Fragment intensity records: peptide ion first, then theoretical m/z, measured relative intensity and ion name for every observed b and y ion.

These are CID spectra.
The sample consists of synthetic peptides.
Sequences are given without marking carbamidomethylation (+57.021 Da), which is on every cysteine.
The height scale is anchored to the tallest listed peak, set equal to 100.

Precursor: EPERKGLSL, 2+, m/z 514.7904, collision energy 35
219.13  10 y2
227.10  2 b2
337.22  14 y6(2+)
356.15  2 b3
389.24  3 y4
401.74  6 y7(2+)
405.73  3 b7(2+)
449.24  30 b8(2+)
450.27  100 y8(2+)
640.34  3 b5
673.44  13 y6
802.48  4 y7
810.45  3 b7

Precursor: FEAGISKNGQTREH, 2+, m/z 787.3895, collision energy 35
277.12  5 b2
285.12  6 y2
348.16  1 b3
405.18  8 b4
441.22  7 y3
485.25  7 y8(2+)
518.26  7 b5
528.76  47 y9(2+)
542.27  14 y4
567.28  1 b11(2+)
585.30  5 y10(2+)
605.29  15 b6
613.82  14 y11(2+)
645.33  5 b12(2+)
649.33  100 y12(2+)
670.33  12 y5
709.85  67 b13(2+)
713.86  27 y13(2+)
727.35  29 y6
733.39  3 b7
841.39  56 y7
847.43  2 b8
904.45  1 b9
969.49  16 y8
1032.51  9 b10
1056.52  72 y9
1226.62  3 y11
1289.66  5 b12
1418.70  22 b13

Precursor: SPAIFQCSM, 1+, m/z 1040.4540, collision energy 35
369.21  18 b4
397.12  36 y3
516.28  39 b5
525.18  28 y4
644.34  82 b6
672.25  89 y5
785.33  40 y6
804.37  100 b7
856.37  27 y7
891.40  64 b8
953.42  7 y8

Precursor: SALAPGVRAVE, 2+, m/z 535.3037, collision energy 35
272.16  27 b3
315.68  6 y6(2+)
343.20  48 b4
364.21  11 y7(2+)
399.73  6 y8(2+)
412.24  1 b9(2+)
440.25  2 b5
456.27  11 y9(2+)
461.78  22 b10(2+)
474.27  4 y4
491.79  1 y10(2+)
596.34  3 b7
630.36  2 y6
727.41  100 y7
752.44  2 b8
798.45  12 y8
823.48  2 b9
911.53  2 y9
922.55  7 b10

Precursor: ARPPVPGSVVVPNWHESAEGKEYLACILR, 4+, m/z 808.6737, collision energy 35
381.72  2 b8(2+)
422.25  9 b4
431.25  7 b9(2+)
480.78  9 b10(2+)
521.32  8 b5
530.32  12 b11(2+)
561.32  3 y4
574.97  2 b16(3+)
583.32  1 y9(2+)
592.63  1 y15(3+)
611.83  6 y10(2+)
618.37  2 b6
632.35  5 y5
635.87  1 b13(2+)
670.68  2 b19(3+)
675.39  2 b7
676.36  1 y11(2+)
692.67  1 y17(3+)
711.87  2 y12(2+)
725.02  45 y18(3+)
728.91  2 b14(2+)
732.38  4 b21(3+)
745.44  5 y6
755.39  5 y13(2+)
758.04  11 y19(3+)
762.43  5 b8
775.40  2 b22(3+)
791.07  10 y20(3+)
797.44  4 b15(2+)
819.91  1 y14(2+)
829.75  1 b23(3+)
853.10  2 y22(3+)
861.49  13 b9
867.45  2 b24(3+)
872.11  2 y23(3+)
888.44  6 y15(2+)
891.13  2 b25(3+)
904.46  7 y24(3+)
905.47  2 b17(2+)
908.50  5 y7
944.47  2 b26(3+)
960.56  13 b10
969.83  2 y26(3+)
981.48  4 y16(2+)
982.16  4 b27(3+)
1002.18  9 y27(3+)
1005.51  4 b19(2+)
1019.86  2 b28(3+)
1034.02  1 b20(2+)
1037.54  4 y8
1038.50  6 y17(2+)
1059.63  12 b11
1087.03  100 y18(2+)
1098.07  5 b21(2+)
1136.56  19 y19(2+)
1186.10  13 y20(2+)
1235.63  1 y21(2+)

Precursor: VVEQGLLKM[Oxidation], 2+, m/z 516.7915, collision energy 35
166.05  31 y1
199.14  34 b2
294.15  54 y2
328.19  12 b3
407.23  44 y3
417.72  31 y7(2+)
434.27  6 b8(2+)
456.25  14 b4
467.26  13 y8(2+)
577.34  52 y5
626.35  20 b6
705.40  26 y6
739.43  60 b7
834.44  100 y7
867.53  57 b8
933.51  4 y8

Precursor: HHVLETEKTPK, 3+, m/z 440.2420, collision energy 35
147.11  12 y1
173.11  4 y3(2+)
237.16  8 y4(2+)
244.17  32 y2
275.13  36 b2
301.68  12 y5(2+)
308.66  24 b5(2+)
345.21  32 y3
352.20  68 y6(2+)
359.19  20 b6(2+)
374.19  36 b3
416.72  40 y7(2+)
423.71  64 b7(2+)
473.31  32 y4
487.28  32 b4
522.80  72 y9(2+)
538.28  48 b9(2+)
586.81  28 b10(2+)
591.33  100 y10(2+)
602.35  20 y5
616.32  44 b5
703.40  24 y6
832.44  8 y7
846.41  4 b7
945.53  4 y8

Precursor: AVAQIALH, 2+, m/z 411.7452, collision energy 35
156.08  3 y1
171.11  31 b2
242.15  8 b3
269.16  5 y2
326.69  35 y6(2+)
340.20  18 y3
370.21  8 b4
376.23  5 y7(2+)
453.28  22 y4
483.29  10 b5
554.33  4 b6
581.34  16 y5
652.38  100 y6
667.41  3 b7

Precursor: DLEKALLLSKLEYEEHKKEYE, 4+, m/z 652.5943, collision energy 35
229.12  6 b2
243.63  2 b4(2+)
311.12  11 y2
358.16  4 b3
371.23  2 b10(3+)
408.92  2 b11(3+)
417.21  43 y6(2+)
440.17  2 y3
481.73  23 y7(2+)
486.26  3 b4
492.29  2 b9(2+)
499.57  4 y11(3+)
506.29  2 b13(3+)
542.27  15 y12(3+)
546.25  3 y8(2+)
549.31  4 b14(3+)
556.34  3 b10(2+)
557.29  7 b5
568.26  13 y4
571.28  12 y13(3+)
608.97  33 y14(3+)
612.88  6 b11(2+)
627.79  32 y9(2+)
638.01  9 b16(3+)
670.38  18 b6
677.40  7 b12(2+)
680.71  5 b17(3+)
684.36  14 y16(3+)
692.31  32 y10(2+)
696.36  21 y5
708.04  60 y17(3+)
723.40  11 b18(3+)
748.85  62 y11(2+)
750.74  42 y18(3+)
758.93  3 b13(2+)
766.42  17 b19(3+)
783.46  47 b7
793.75  100 y19(3+)
812.90  17 y12(2+)
820.77  36 b20(3+)
823.46  13 b14(2+)
831.45  3 y20(3+)
833.42  11 y6
856.41  86 y13(2+)
887.98  6 b15(2+)
896.55  24 b8
912.95  37 y14(2+)
956.51  3 b16(2+)
962.46  5 y7
969.50  16 y15(2+)
983.58  10 b9
1020.55  2 b17(2+)
1026.04  11 y16(2+)
1061.56  17 y17(2+)
1091.50  2 y8
1111.67  2 b10
1254.56  2 y9

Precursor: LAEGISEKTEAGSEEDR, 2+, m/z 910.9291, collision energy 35
290.15  8 y2
314.17  2 b3
371.19  8 b4
414.73  2 b8(2+)
419.19  7 y3
484.28  5 b5
529.77  2 b10(2+)
548.23  4 y4
561.26  4 y10(2+)
571.31  3 b6
625.78  5 y11(2+)
635.26  12 y5
637.32  3 b13(2+)
669.29  15 y12(2+)
692.28  41 y6
700.35  10 b7
701.84  3 b14(2+)
725.84  13 y13(2+)
754.35  66 y14(2+)
763.32  55 y7
766.36  2 b15(2+)
818.87  43 y15(2+)
823.87  2 b16(2+)
828.45  15 b8
854.39  10 y16(2+)
892.36  57 y8
929.49  13 b9
993.41  100 y9
1058.54  19 b10
1121.51  54 y10
1129.57  14 b11
1186.59  4 b12
1250.55  28 y11
1273.63  3 b13
1337.58  77 y12
1402.67  5 b14
1450.67  3 y13
1507.69  3 y14
1531.71  9 b15
1636.73  1 y15
1646.74  16 b16

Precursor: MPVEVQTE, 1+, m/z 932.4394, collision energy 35
328.17  13 b3
377.17  9 y3
457.21  45 b4
476.24  6 y4
556.28  82 b5
605.28  5 y5
684.34  100 b6
704.35  3 y6
785.39  57 b7
801.40  15 y7